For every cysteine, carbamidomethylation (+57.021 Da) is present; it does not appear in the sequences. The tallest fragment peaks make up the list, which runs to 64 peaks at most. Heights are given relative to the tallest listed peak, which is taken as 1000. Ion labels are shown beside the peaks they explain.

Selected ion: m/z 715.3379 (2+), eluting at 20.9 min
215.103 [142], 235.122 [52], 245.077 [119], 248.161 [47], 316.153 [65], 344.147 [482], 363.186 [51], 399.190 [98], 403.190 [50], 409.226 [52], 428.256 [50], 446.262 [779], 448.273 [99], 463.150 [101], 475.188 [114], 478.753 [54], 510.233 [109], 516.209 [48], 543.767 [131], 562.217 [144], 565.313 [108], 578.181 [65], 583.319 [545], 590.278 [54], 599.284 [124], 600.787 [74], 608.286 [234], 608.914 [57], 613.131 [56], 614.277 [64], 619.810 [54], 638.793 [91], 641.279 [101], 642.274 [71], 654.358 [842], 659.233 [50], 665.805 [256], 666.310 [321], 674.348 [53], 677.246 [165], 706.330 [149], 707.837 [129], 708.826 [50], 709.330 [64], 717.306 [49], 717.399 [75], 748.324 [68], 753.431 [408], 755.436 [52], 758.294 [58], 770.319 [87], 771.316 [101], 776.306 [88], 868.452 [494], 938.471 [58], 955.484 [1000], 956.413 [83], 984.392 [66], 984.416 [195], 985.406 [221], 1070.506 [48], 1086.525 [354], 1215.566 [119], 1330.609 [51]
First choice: not identified
Precursor neutral mass: 1428.661 Da

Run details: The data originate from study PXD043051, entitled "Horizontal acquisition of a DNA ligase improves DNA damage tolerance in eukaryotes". Material from Adineta vaga was analysed. Peptides were produced with trypsin as the protease. The measurements were made on timsTOF Pro.